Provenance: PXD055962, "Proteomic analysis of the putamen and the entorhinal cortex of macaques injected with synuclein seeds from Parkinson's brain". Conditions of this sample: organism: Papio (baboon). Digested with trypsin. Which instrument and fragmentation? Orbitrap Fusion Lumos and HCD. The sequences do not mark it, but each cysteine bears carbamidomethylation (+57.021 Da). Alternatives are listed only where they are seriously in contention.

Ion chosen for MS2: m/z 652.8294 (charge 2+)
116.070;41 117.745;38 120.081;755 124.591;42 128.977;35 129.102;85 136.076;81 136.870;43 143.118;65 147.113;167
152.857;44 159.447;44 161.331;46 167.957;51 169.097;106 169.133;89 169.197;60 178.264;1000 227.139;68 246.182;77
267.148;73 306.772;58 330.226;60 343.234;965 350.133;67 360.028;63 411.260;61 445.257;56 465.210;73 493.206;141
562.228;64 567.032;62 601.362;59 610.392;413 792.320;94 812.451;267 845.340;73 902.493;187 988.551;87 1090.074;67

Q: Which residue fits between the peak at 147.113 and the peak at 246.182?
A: They sit 99.069 apart, and that matches valine (V) (residue mass 99.068).

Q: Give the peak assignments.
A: 120.081 immonium F; 129.102 y1-H2O; 147.113 y1; 169.097 internal PA; 246.182 y2; 343.234 y3; 350.133 internal FSD; 465.210 a4; 493.206 b4; 562.228 b5-H2O; 610.392 y6; 792.320 b7; 812.451 y8; 845.340 b8-H2O

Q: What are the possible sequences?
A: [Gln->pyro-Glu]-QSFFSDPAVPVK
Probability correct: 99%